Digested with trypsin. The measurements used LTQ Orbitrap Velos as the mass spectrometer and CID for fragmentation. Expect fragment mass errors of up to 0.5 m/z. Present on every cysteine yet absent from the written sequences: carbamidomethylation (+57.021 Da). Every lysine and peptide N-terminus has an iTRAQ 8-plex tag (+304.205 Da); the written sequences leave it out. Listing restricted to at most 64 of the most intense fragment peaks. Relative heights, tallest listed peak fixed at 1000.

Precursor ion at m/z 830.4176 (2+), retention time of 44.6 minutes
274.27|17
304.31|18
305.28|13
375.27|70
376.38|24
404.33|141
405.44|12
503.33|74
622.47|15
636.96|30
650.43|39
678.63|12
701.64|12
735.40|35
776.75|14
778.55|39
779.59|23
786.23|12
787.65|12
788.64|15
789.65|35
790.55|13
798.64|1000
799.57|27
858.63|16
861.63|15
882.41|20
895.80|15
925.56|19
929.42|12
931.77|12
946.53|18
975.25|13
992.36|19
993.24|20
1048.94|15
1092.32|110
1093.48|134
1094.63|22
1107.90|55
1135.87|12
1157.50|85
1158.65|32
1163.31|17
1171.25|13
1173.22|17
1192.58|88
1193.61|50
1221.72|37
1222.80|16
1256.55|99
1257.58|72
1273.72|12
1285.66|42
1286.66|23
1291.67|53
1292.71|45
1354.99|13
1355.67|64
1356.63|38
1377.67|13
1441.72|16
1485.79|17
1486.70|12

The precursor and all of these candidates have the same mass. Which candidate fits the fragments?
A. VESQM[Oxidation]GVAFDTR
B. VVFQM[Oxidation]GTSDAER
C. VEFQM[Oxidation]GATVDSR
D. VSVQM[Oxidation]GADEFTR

B, VVFQM[Oxidation]GTSDAER. The b and y ion matches total 4 for A, 15 for B, 3 for C and 4 for D.

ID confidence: firm, 99%
Assignments: y3 +AER at 375.27, y7 at 735.40, y8 +M[Oxidation] at 882.41, y10 +FQ at 1157.50, y11 +V at 1256.55, b1 +V at 404.33, b2 +V at 503.33, b3 +F at 650.43, b4 +Q at 778.55, b9 at 1285.66, b1 isotope at 405.44, b4 isotope at 779.59, y10 isotope at 1158.65, y11 isotope at 1257.58, b9 isotope at 1286.66